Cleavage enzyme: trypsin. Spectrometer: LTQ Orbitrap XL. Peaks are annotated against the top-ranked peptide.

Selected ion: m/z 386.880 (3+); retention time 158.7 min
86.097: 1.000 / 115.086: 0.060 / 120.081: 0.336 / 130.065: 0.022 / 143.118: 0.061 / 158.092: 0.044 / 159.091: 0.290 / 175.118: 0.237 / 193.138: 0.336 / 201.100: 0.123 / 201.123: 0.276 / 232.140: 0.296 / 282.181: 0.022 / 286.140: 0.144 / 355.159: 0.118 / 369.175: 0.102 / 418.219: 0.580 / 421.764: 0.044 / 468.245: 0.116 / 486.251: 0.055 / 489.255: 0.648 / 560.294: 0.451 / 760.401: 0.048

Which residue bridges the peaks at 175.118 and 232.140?
The step is 57.022; glycine (G) has residue mass 57.021 and matches it.

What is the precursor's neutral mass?
Evaluating 3 × (m/z − 1.00728) gives 1157.618 Da.

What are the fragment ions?
175.118 y1, 232.140 y2, 418.219 y3, 489.255 y4, 560.294 y5, 760.401 y7, 286.140 b3, 486.251 b5, 158.092 y1-NH3, 201.100 y3-NH3 2+, 468.245 b5-H2O, 143.118 a2, 201.123 int IS, 86.097 immonium L/I, 159.091 immonium W

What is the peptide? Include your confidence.
VADISLAAWGR
Posterior probability: 0.99

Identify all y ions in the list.
y1, y2, y3, y4, y5 and y7.

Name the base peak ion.
The ion observed at m/z 86.097 is immonium L/I. It represents the immonium ion of leucine or isoleucine.

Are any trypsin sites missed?
No site was missed.